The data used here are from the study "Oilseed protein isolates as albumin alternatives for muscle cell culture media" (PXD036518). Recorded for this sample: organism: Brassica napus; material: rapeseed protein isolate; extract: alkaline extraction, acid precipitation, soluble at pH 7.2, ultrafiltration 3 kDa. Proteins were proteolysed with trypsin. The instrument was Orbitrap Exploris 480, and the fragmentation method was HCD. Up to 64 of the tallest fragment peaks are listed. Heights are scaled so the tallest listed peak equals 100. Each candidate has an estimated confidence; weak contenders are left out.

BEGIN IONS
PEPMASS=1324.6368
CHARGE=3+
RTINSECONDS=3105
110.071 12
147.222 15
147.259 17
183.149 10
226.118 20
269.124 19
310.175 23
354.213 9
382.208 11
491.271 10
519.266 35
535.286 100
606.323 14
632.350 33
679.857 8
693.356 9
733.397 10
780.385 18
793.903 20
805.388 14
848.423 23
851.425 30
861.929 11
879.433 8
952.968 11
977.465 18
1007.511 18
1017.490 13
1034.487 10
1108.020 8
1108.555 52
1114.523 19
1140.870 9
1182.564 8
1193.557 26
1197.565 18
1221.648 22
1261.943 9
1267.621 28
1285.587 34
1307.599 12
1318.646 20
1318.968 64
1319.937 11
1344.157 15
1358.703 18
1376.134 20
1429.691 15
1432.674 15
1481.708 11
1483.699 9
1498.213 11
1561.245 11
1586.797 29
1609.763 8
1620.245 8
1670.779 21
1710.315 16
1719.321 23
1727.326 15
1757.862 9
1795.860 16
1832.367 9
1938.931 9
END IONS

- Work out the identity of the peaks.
  310.175 is y2 | 535.286 is y4 | 606.323 is y5 | 693.356 is y6 | 780.385 is y7 | 851.425 is y8 | 1007.511 is y10 | 1108.555 is y11 | 1221.648 is y12 | 1358.703 is y13 | 679.857 is y13++ | 1586.797 is y15 | 793.903 is y15++ | 1757.862 is y17 | 879.433 is y17++ | 952.968 is y18++ | 1017.490 is y19++ | 1344.157 is y25++ | 1429.691 is y27++ | 1498.213 is y28++ | 1620.245 is y30++ | 1670.779 is y31++ | 1727.326 is y32++ | 1795.860 is y33++ | 1267.621 is y35+++ | 269.124 is b3 | 382.208 is b4 | 519.266 is b5 | 632.350 is b6 | 733.397 is b7 | 848.423 is b8 | 977.465 is b9 | 1114.523 is b10 | 1285.587 is b12 | 1481.708 is b14 | 1609.763 is b15 | 805.388 is b15++ | 861.929 is b16++ | 1938.931 is b18 | 1034.487 is b19++ | 1108.020 is b20++ | 1193.557 is b22++ | 1307.599 is b24++ | 1376.134 is b25++ | 1432.674 is b26++ | 1561.245 is b29++ | 1719.321 is b33++ | 1710.315 is b33-H2O++ | 354.213 is a4 | 491.271 is a5 | 1318.968 is prec-NH3+++ | 226.118 is internal PQ | 110.071 is immonium H

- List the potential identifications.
  GNPIHLTDEHGNPVQLTDEFGNPMHITGVASSAPQYK - high